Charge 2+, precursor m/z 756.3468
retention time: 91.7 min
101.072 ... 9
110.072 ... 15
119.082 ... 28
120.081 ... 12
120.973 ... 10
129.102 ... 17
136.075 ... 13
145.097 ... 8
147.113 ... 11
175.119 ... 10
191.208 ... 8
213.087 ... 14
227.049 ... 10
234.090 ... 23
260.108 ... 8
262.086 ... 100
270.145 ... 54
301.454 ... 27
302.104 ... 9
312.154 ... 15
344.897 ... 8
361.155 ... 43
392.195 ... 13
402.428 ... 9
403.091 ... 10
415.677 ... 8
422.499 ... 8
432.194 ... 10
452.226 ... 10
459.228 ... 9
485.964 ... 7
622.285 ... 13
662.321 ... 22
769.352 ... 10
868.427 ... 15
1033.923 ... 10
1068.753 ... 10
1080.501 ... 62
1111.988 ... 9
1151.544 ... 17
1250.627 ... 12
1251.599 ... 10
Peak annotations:
y1 +K	147.113
y3 +NM	392.195
y5 +TE	622.285
y6 +F	769.352
y7 +V	868.427
y9 +PD	1080.501
y10 +A	1151.544
y11 +V	1250.627
b2 +TC[Carbamidomethyl]	262.086
b3 +V	361.155
b4 +A	432.194
y1-H2O	129.102
a2	234.090
int PD	213.087
int C[Carbamidomethyl]V	260.108
int PDV	312.154
int PDVF	459.228
imm F	120.081
Peptide candidates:
1. TC[Carbamidomethyl]VAPDVFTENMK: 99%
Mods: carbamidomethylation on C2 | Molecular formula: C64H102N16O22S2 | Share of listed intensity explained: 55% | Backbone bonds with an ion: 8 of 12 | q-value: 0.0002 | Residues whose order the peaks leave open: T1-C2, P5-D6, T9-E10, N11-M12

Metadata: Organism of origin: Sus scrofa domesticus. Cleavage enzyme: trypsin. Peptides were fragmented with HCD and the spectra were recorded on Q Exactive HF.